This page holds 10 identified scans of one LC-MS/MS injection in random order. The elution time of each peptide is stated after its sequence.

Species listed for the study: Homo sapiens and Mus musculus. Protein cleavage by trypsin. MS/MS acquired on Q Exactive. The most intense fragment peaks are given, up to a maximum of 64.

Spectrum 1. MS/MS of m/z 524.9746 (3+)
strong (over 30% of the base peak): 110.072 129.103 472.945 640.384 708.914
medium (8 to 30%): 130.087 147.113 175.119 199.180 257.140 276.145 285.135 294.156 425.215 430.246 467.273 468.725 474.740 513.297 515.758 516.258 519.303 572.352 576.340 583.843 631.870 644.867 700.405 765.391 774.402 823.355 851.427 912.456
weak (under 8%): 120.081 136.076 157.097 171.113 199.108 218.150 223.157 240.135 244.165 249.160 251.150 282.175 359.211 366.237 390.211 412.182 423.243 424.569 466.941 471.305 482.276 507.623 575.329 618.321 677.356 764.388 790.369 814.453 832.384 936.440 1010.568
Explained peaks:
147.11: y1 +K
244.17: y2 +P
471.31: y4 +AR
572.35: y5 +T
700.41: y6 +Q
814.45: y7 +N
1010.57: y9 +PV
583.84: y10(2+) +R
640.38: y11(2+) +L
708.91: y12(2+) +H
472.95: y12(3+)
157.10: b2 +GV
294.16: b3 +H
282.18: b5(2+) +LR
130.09: y1-NH3
575.33: y10-NH3(2+)
631.87: y11-NH3(2+)
276.15: b3-H2O
129.10: a2
519.30: p-NH3(3+)
223.16: internal HL-CO
251.15: internal HL
467.27: internal RPVN
110.07: imm H
Proposed peptide: GVHLRPVNQTARPK
Certainty: 0.99
Eluted at 31.9 min

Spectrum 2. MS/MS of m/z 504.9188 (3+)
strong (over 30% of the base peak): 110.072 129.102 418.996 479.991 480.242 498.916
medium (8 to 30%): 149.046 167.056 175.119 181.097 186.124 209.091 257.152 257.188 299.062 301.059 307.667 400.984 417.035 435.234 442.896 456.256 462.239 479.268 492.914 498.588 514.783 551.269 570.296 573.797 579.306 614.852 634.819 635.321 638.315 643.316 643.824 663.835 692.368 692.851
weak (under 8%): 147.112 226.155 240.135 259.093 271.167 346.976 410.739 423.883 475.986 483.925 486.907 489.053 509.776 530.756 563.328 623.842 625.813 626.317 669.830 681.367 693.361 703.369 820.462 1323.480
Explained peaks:
175.12: y1 +R
435.23: y3 +PY
563.33: y4 +K
692.37: y5 +E
820.46: y6 +K
410.74: y6(2+)
479.27: y7(2+) +H
514.78: y8(2+) +A
579.31: y9(2+) +E
643.82: y10(2+) +E
669.83: b11(2+)
570.30: y9-H2O(2+)
634.82: y10-H2O(2+)
635.32: y10-NH3(2+)
209.09: b2-H2O
530.76: b9-H2O(2+)
498.92: p-H2O(3+)
110.07: imm H
Proposed peptide: EPEEAHKEKPYR
Certainty: 0.99
Eluted at 22.5 min

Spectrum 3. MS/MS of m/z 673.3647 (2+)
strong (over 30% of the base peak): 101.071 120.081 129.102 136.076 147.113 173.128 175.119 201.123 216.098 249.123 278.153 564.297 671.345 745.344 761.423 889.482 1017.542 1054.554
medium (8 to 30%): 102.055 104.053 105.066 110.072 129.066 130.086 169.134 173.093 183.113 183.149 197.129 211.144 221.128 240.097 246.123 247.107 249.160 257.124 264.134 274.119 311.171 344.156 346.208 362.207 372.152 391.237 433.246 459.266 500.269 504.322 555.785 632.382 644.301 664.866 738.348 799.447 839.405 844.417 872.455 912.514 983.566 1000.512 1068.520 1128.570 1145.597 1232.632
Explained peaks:
147.11: y1 +K
278.15: y2 +M
391.24: y3 +L
504.32: y4 +L
632.38: y5 +Q
761.42: y6 +E
889.48: y7 +Q
1017.54: y8 +Q
1145.60: y9 +Q
1232.63: y10 +S
201.12: b2 +IS
129.10: y1-H2O
130.09: y1-NH3
872.46: y7-NH3
1000.51: y8-NH3
500.27: y8-H2O(2+)
1128.57: y9-NH3
564.30: y9-H2O(2+)
183.11: b2-H2O
311.17: b3-H2O
173.13: a2
344.16: internal SQQ
101.07: imm Q
102.06: imm E
104.05: imm M
Proposed peptide: ISQQQEQLLMK
Certainty: 0.90
Eluted at 72.1 min

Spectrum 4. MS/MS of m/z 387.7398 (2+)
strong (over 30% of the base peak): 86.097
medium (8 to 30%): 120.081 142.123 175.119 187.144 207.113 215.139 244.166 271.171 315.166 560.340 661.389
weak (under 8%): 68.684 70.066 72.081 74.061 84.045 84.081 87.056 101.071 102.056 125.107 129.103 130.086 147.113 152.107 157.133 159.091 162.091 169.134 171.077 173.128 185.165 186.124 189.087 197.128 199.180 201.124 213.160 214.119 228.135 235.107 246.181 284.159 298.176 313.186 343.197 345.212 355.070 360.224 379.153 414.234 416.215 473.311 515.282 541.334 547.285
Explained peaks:
147.11: y1 +K
246.18: y2 +V
360.22: y3 +N
473.31: y4 +L
560.34: y5 +S
661.39: y6 +T
215.14: b2 +LT
129.10: y1-H2O
130.09: y1-NH3
343.20: y3-NH3
197.13: b2-H2O
284.16: b3-H2O
187.14: a2
171.08: internal TS-H2O
173.13: internal SL-CO
186.12: internal NV-CO
189.09: internal TS
201.12: internal SL
214.12: internal NV
228.14: internal LN
315.17: internal SLN
414.23: internal SLNV
416.22: internal TSLN
72.08: imm V
74.06: imm T
84.08: imm K-NH3
86.10: imm L/I
87.06: imm N
Proposed peptide: LTSLNVK
Certainty: 0.99
Eluted at 43.8 min

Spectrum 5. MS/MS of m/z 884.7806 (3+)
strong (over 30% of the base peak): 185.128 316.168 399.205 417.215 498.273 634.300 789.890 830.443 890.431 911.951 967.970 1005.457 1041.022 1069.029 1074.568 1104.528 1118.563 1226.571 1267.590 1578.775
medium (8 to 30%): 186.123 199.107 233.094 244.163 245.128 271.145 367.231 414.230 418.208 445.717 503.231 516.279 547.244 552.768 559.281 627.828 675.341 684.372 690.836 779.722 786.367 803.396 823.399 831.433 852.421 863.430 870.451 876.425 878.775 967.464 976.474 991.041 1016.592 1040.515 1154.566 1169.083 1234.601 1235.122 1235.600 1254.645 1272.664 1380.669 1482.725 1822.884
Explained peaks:
418.21: y3 +NER
547.24: y4 +E
675.34: y5 +K
803.40: y6 +Q
890.43: y7 +S
445.72: y7(2+)
1005.46: y8 +D
503.23: y8(2+)
1104.53: y9 +V
552.77: y9(2+)
1267.59: y10 +Y
634.30: y10(2+)
1380.67: y11 +I
690.84: y11(2+)
1578.78: y13 +PT
789.89: y13(2+)
863.43: y14(2+) +F
1822.88: y15 +P
911.95: y15(2+)
976.47: y16(2+) +E
1040.52: y17(2+) +K
1069.03: y18(2+) +G
1118.56: y19(2+) +V
1169.08: y20(2+) +T
779.72: y20(3+)
1234.60: y21(2+) +M
185.13: b2 +AL
316.17: b3 +M
417.22: b4 +T
516.28: b5 +V
830.44: b8 +GKE
1074.57: b10 +PF
1272.66: b12 +PT
786.37: y6-NH3
967.46: y16-H2O(2+)
967.97: y16-NH3(2+)
399.21: b4-H2O
498.27: b5-H2O
684.37: b7-NH3
1254.65: b12-H2O
627.83: b12-H2O(2+)
878.78: p-H2O(3+)
186.12: internal GK
199.11: internal PT
233.09: internal MT
245.13: internal PF
1041.02: y17(2+)+i
Proposed peptide: ALMTVGKEPFPTIYVDSQKENER
Certainty: 0.99
Eluted at 104.0 min

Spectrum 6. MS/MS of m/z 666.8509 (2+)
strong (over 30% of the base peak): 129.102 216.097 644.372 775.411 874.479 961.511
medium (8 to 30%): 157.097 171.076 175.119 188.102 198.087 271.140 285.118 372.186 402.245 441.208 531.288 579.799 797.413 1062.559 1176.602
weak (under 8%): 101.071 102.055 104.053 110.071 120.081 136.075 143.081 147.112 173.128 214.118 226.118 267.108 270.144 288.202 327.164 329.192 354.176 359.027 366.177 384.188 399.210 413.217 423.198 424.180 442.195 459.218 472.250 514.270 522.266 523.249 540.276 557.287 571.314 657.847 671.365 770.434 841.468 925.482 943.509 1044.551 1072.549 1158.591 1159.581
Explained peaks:
175.12: y1 +R
288.20: y2 +L
402.25: y3 +N
531.29: y4 +E
644.37: y5 +L
775.41: y6 +M
874.48: y7 +V
961.51: y8 +S
1062.56: y9 +T
1176.60: y10 +N
157.10: b2 +GV
271.14: b3 +N
372.19: b4 +T
459.22: b5 +S
1158.59: b11
943.51: y8-H2O
472.25: y8-H2O(2+)
1044.55: y9-H2O
1159.58: y10-NH3
579.80: y10-H2O(2+)
354.18: b4-H2O
441.21: b5-H2O
442.20: b5-NH3
540.28: b6-H2O
129.10: a2
657.85: p-H2O(2+)
188.10: internal NT-CO
198.09: internal NT-H2O
214.12: internal VN
216.10: internal NT
102.06: imm E
104.05: imm M
Proposed peptide: GVNTSVMLENLR
Certainty: 0.99
Eluted at 99.8 min

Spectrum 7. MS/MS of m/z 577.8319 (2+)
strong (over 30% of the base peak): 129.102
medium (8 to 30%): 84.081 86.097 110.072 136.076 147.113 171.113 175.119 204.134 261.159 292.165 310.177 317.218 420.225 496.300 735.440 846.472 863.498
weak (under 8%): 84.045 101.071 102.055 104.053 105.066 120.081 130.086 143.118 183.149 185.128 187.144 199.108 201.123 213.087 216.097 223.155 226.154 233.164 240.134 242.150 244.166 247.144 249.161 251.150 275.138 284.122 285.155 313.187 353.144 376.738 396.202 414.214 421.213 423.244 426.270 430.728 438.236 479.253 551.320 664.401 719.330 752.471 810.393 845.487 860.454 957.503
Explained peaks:
147.11: y1 +K
310.18: y2 +Y
438.24: y3 +Q
551.32: y4 +L
664.40: y5 +L
735.44: y6 +A
863.50: y7 +Q
496.30: y8(2+) +K
292.17: b2 +YK
420.23: b3 +Q
845.49: b7
423.24: b7(2+)
129.10: y1-H2O
130.09: y1-NH3
421.21: y3-NH3
846.47: y7-NH3
275.14: b2-NH3
313.19: internal QAL
426.27: internal QALL
84.05: imm Q-NH3
84.08: imm K-NH3
86.10: imm L/I
101.07: imm Q
136.08: imm Y
Proposed peptide: YKQALLQYK
Certainty: 0.99
Eluted at 55.8 min

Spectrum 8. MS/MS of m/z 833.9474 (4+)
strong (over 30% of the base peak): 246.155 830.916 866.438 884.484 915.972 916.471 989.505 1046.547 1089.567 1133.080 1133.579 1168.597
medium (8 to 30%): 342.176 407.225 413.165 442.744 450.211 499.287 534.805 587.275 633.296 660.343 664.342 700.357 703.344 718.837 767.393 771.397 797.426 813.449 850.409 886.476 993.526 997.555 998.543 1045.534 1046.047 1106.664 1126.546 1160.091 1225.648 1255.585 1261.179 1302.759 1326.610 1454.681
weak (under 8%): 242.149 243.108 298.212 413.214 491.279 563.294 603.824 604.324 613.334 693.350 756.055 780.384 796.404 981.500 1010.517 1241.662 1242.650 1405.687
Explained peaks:
633.30: y5
693.35: y11(2+)
830.92: y13(2+) +FQ
866.44: y14(2+) +A
915.97: y15(2+) +V
989.51: y16(2+) +F
1046.05: y17(2+) +L
1089.57: y18(2+) +S
1133.08: y19(2+) +S
1168.60: y20(2+) +A
587.28: b5
700.36: b6 +L
813.45: b7 +L
407.23: b7(2+)
884.48: b8 +A
442.74: b8(2+)
997.56: b9 +I
499.29: b9(2+)
534.81: b10(2+) +A
1242.65: b12 +SS
450.21: y7-H2O(2+)
1255.59: y10-NH3
1160.09: y20-NH3(2+)
342.18: b6-NH3(2+)
1225.65: b12-NH3
613.33: b12-NH3(2+)
242.15: internal QL
243.11: internal NQ
298.21: internal LLA
916.47: y15(2+)+i
1046.55: y17(2+)+i
1133.58: y19(2+)+i
Proposed peptide: SEKNQLLAIASSLFVAFQLRAQHFQENSR
Certainty: 0.99
Eluted at 139.7 min

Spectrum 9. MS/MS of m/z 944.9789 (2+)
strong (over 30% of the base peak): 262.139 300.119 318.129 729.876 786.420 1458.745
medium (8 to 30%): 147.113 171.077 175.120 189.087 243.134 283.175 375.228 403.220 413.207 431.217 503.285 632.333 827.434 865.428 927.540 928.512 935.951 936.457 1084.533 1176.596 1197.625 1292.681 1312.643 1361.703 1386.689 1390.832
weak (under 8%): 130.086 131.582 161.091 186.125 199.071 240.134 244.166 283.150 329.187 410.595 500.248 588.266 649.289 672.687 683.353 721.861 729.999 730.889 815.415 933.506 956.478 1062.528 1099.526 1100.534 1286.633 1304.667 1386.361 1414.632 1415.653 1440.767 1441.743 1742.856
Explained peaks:
147.11: y1 +K
262.14: y2 +D
375.23: y3 +I
503.29: y4 +Q
632.33: y5 +E
933.51: y8 +STI
1062.53: y9 +E
1176.60: y10 +N
1304.67: y11 +K
1361.70: y12 +G
1458.75: y13 +P
729.88: y13(2+)
786.42: y14(2+) +L
189.09: b2 +ST
318.13: b3 +E
431.22: b4 +L
827.43: b8
956.48: b9 +E
1386.69: b13
1742.86: b16 +QID
130.09: y1-NH3
1440.77: y13-H2O
1441.74: y13-NH3
171.08: b2-H2O
300.12: b3-H2O
413.21: b4-H2O
161.09: a2
403.22: a4
936.46: p-NH3(2+)
186.13: internal GK
243.13: internal EL
Proposed peptide: STELPGKNESTIEQIDK
Certainty: 0.99
Eluted at 67.9 min

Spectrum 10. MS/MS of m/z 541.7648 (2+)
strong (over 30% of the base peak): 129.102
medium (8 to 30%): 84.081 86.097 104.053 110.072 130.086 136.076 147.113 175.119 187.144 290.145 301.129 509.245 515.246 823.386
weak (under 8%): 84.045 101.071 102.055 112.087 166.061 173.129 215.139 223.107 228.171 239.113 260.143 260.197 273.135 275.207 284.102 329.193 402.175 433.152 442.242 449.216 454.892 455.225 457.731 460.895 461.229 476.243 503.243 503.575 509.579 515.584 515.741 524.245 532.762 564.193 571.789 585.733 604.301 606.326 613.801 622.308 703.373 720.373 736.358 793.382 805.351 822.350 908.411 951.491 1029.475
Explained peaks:
147.11: y1 +K
260.20: y2 +I
736.36: y6
823.39: y7 +S
476.24: y8(2+) +K
260.14: b2 +MK
129.10: y1-H2O
130.09: y1-NH3
532.76: p-H2O(2+)
84.05: imm E-H2O
84.08: imm K-NH3
86.10: imm L/I
102.06: imm E
104.05: imm M
Proposed peptide: MKSSEEMIK
Certainty: 0.99
Eluted at 31.5 min